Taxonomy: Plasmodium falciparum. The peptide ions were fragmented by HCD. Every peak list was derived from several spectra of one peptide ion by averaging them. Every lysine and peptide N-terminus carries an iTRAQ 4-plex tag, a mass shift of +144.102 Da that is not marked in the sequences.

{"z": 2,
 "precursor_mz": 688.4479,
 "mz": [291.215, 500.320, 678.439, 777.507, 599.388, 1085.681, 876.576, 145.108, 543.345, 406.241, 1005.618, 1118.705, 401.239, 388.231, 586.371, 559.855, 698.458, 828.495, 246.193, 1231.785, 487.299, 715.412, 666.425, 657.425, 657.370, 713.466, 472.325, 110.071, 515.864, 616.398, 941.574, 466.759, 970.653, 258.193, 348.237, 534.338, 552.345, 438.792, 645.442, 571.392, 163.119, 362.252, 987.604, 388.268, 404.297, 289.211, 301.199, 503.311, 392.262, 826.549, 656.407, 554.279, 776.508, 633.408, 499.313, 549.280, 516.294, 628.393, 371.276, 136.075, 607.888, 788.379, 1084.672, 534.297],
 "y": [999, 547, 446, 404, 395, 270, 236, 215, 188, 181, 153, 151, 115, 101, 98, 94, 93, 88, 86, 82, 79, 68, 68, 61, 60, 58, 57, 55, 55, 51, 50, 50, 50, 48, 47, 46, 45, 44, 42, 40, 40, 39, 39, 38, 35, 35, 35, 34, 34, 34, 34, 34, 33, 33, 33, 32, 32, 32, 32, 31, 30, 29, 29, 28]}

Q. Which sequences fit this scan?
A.
  ILEVVKDK: near certain

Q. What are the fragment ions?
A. intact tag at 145.108; b1+ at 258.193; y1+ at 291.215; b2+ at 371.276; y2-H2O+ at 388.231; y2+ at 406.241; y5++ at 438.792; a3+ at 472.325; int VKD at 487.299; b3+ at 500.320; y6++ at 503.311; b7-H2O++ at 534.338; b7++ at 543.345; y7++ at 559.855; a4+ at 571.392; int VVKD at 586.371; b4+ at 599.388; y3+ at 678.439; b5+ at 698.458; y4+ at 777.507; y5+ at 876.576; b6+ at 970.653; y6-H2O+ at 987.604; y6+ at 1005.618; b7+ at 1085.681; y7+ at 1118.705

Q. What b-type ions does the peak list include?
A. b1, b2, b3, b4, b5, b6 and b7.

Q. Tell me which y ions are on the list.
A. y1, y2, y3, y4, y5, y6 and y7.

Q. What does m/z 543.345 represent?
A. The peak at m/z 543.345 belongs to b7++, i.e. the first 7 residues (ILEVVKD), charge 2+.